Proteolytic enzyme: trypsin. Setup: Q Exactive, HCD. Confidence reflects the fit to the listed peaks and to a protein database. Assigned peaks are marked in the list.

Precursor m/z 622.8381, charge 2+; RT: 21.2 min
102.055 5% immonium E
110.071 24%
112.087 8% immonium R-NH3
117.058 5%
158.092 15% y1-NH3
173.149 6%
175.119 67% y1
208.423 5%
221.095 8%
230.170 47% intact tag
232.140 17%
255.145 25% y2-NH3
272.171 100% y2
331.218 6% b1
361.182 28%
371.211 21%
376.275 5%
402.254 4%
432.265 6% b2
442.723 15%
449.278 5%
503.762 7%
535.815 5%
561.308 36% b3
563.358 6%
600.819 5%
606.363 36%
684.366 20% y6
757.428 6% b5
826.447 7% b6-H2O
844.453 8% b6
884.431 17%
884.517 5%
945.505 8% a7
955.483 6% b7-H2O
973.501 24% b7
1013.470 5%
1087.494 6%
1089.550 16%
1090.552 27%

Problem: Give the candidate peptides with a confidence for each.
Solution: (tmt)-TTEPVSEPR [high]

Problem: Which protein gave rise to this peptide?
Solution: SH2B adapter protein 2 (Sh2b2, Q9Z200), residues 157 to 165; it is shared, with other genes numbering 1.